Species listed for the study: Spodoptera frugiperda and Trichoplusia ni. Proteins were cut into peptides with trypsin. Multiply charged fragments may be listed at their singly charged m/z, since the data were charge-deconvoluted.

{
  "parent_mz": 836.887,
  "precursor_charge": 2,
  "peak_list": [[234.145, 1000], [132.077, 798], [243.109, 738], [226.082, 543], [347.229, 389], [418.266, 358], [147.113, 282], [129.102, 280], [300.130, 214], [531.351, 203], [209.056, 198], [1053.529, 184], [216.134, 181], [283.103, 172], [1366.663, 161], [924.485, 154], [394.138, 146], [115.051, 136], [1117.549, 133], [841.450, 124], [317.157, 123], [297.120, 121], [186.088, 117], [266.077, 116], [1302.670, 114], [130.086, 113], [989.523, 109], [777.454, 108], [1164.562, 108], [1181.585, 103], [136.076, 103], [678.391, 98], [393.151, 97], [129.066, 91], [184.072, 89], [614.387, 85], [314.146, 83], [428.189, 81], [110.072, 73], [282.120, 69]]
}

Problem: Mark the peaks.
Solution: y1 = 147.113, y2 = 234.145, y3 = 347.229, y4 = 418.266, y5 = 531.351, y6 = 678.391, y7 = 841.450, b2 = 243.109, b3 = 300.130, b4 = 428.189, y1-H2O = 129.102, y1-NH3 = 130.086, y2-H2O = 216.134, y6-CH4SO = 614.387, y7-CH4SO = 777.454, y8-CH4SO = 924.485, y9-CH4SO = 1053.529, y10-CH4SO = 1181.585, y12-CH4SO = 1366.663, b2-NH3 = 226.082, b3-H2O = 282.120, b3-NH3 = 283.103, int QG = 186.088, int QGQ = 314.146, immonium Y = 136.076

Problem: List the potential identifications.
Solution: NQGQQEM[+15.9949]YM[+15.9949]LAISK (confidence 99%)

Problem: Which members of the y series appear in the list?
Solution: y1, y2, y3, y4, y5, y6 and y7.

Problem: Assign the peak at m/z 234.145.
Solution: m/z 234.145: y2, the last 2 residues (SK), charge 1+.

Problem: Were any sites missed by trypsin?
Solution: Zero.

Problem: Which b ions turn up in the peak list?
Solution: b2, b3 and b4.